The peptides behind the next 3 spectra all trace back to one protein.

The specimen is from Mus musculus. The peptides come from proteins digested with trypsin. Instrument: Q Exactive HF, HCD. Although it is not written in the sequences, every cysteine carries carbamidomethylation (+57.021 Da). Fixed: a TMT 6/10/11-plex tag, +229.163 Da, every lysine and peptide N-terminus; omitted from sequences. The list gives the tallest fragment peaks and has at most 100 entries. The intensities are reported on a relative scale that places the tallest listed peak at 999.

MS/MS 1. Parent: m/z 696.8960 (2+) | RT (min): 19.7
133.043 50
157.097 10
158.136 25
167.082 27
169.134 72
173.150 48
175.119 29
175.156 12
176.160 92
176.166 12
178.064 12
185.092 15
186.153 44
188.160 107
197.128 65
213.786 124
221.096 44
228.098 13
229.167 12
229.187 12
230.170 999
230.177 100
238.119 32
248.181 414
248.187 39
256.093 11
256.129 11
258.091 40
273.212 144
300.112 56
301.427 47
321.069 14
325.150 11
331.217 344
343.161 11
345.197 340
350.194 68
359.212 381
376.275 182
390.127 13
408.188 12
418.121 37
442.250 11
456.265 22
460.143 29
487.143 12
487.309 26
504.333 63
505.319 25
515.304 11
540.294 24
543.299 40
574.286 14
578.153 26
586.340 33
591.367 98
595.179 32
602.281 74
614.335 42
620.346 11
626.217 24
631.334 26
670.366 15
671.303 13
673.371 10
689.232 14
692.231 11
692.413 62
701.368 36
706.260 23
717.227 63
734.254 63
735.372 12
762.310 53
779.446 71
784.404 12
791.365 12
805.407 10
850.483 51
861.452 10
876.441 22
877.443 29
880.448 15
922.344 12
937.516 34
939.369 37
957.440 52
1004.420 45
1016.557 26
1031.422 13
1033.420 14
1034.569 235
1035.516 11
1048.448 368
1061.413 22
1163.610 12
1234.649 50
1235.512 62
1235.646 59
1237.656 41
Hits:
1) EPSASTSQK: 90%
Peak identities:
y1+: 376.275
y2+: 504.333
y3+: 591.367
y4+: 692.413
y5+: 779.446
y6+: 850.483
y7+: 937.516
y8+: 1034.569
b1+: 359.212
b2+: 456.265
b3+: 543.299
b4+: 614.335
b5+: 701.368
y2-NH3+: 487.309
y8-H2O+: 1016.557
b6-H2O+: 784.404
a1+: 331.217
a3+: 515.304
a4+: 586.340
a5+: 673.371
internal-PSA-H2O: 238.119
internal-PSA: 256.129
internal-PSAS: 343.161
cleaved tag: 230.170

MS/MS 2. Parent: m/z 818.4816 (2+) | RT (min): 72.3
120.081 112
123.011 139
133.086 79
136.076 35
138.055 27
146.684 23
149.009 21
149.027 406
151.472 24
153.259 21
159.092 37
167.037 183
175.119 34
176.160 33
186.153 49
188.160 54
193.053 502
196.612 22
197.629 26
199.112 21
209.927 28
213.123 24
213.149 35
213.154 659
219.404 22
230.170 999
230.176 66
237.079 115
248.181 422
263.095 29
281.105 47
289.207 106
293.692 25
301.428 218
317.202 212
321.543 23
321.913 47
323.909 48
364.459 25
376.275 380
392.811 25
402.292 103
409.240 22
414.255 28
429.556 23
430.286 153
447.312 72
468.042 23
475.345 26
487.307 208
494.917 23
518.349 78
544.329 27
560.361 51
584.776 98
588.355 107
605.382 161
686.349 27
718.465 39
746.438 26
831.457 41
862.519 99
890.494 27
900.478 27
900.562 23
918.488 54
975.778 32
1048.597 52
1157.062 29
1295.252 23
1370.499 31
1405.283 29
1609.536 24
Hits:
1) SLGTWGSLSAAK: 99%
Peak identities:
y1+: 376.275
y2+: 447.312
y3+: 518.349
y4+: 605.382
y5+: 718.465
y7+: 862.519
y8+: 1048.597
b1+: 317.202
b2+: 430.286
b3+: 487.307
b4+: 588.355
b6+: 831.457
b7+: 918.488
b7-H2O+: 900.478
a1+: 289.207
a2+: 402.292
a4+: 560.361
a7+: 890.494
immonium W: 159.092
cleaved tag: 230.170

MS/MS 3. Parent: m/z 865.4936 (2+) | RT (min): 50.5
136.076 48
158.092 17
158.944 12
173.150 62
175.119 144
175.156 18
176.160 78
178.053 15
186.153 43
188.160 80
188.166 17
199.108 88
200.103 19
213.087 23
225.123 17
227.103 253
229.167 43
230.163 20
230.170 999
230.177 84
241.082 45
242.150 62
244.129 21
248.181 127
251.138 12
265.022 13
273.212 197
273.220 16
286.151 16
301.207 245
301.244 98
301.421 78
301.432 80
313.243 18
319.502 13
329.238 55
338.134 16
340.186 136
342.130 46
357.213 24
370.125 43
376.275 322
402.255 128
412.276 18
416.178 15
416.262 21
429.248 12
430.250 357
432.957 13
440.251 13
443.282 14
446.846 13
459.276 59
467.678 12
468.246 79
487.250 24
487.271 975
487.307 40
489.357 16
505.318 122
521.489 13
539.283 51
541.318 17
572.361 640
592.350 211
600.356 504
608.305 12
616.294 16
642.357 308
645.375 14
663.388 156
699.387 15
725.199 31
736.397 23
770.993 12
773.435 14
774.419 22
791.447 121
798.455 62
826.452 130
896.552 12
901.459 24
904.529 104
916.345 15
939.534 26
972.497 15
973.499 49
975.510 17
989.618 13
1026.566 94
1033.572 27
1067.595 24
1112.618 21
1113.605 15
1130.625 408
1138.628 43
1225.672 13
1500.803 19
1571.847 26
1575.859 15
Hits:
1) AEGIPELQASEK: 99%
Peak identities:
y1+: 376.275
y2+: 505.318
y3+: 592.350
y4+: 663.388
y5+: 791.447
y6+: 904.529
y7+: 1033.572
y8+: 1130.625
b1+: 301.207
b2+: 430.250
b3+: 487.271
b4+: 600.356
b6+: 826.452
b7+: 939.534
b8+: 1067.595
b9+: 1138.628
b10+: 1225.672
y2-H2O+: 487.307
y4-H2O+: 645.375
y5-H2O+: 773.435
y5-NH3+: 774.419
y8-H2O+: 1112.618
y8-NH3+: 1113.605
y10-NH3++: 642.357
a1+: 273.212
a2+: 402.255
a3+: 459.276
a4+: 572.361
a6+: 798.455
internal-PE-CO: 199.108
internal-QA: 200.103
internal-PE: 227.103
internal-LQ: 242.150
internal-IPE: 340.186
internal-QASE: 416.178
internal-PELQ: 468.246
internal-PELQA: 539.283
cleaved tag: 230.170

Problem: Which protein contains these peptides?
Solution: G protein-regulated inducer of neurite outgrowth 1 (Gprin1, Q3UNH4).

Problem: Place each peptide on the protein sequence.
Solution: SLGTWGSLSAAK (440-451), AEGIPELQASEK (531-542), EPSASTSQK (673-681).

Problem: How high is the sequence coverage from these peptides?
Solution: Coverage: 33 of 932 residues, 4%.